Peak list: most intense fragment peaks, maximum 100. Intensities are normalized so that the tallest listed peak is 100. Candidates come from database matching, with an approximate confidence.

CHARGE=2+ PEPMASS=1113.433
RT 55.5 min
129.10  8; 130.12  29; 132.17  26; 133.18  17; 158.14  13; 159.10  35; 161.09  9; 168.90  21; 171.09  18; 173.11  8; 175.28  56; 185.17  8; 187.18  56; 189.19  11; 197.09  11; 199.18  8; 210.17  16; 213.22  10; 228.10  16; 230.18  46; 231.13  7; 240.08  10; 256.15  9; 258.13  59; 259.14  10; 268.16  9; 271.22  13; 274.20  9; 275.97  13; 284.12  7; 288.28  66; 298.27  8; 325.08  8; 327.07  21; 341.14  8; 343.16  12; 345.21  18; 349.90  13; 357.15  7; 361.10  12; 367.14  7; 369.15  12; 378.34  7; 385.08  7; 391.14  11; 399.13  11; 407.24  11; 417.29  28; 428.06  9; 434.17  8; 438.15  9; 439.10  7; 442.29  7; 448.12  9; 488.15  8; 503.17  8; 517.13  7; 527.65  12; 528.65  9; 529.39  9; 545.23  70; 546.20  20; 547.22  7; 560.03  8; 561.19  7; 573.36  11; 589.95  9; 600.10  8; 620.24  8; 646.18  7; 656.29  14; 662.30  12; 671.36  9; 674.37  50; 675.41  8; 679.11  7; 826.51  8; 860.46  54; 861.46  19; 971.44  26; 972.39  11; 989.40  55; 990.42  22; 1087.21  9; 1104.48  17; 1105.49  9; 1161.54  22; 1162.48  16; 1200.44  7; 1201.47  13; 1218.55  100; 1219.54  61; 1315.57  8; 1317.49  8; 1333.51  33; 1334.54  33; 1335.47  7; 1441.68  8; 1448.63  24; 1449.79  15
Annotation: 158.14 (y1-NH3), 159.10 (imm. W), 175.28 (y1), 230.18 (a2), 240.08 (b2-H2O), 258.13 (b2), 271.22 (y2-NH3), 288.28 (y2), 327.07 (b3-H2O), 345.21 (b3), 417.29 (y3), 503.17 (b5), 545.23 (y4), 546.20 (y4 iso1), 674.37 (y5), 675.41 (y5 iso1), 860.46 (y6), 861.46 (y6 iso1), 971.44 (y7-H2O), 972.39 (y7-H2O iso1), 989.40 (y7), 990.42 (y7 iso1), 1161.54 (y9), 1162.48 (y9 iso1), 1200.44 (y10-H2O), 1218.55 (y10), 1219.54 (y10 iso1), 1315.57 (y11-H2O), 1333.51 (y11), 1334.54 (y11 iso1), 1448.63 (y12), 1449.79 (y12 iso1)
Candidate sequences:
1) AWSTGDC[Carbamidomethyl]DN[Deamidated]GGDEWEQEIR [0.90]
Modifications: carbamidomethylation on C7 and deamidation on N9
Elemental formula: C91H128N26O38S
Backbone bonds with an ion: 14 of 18
From protein: Serine/threonine-protein phosphatase CPPED1 (CPPED1, Q9BRF8)
Protein positions: 48-66
Organism: Homo sapiens
Observed mass: 2224.851 Da

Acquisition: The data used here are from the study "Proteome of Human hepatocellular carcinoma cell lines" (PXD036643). The sample originates from Homo sapiens. Conditions of this sample: run type: fraction series; strain: HCCLM3; material: cultured cells; health: hepatocellular carcinoma; medium: DMEM with 10% fetal bovine serum; extract: whole-cell lysate tryptic peptides, high-pH reversed-phase fractionated; fraction: 1. For digestion, trypsin was used. The peptide ions were fragmented by HCD; the mass spectrometer was Q Exactive HF. Fragment masses are of low resolution, good to about 0.5 m/z.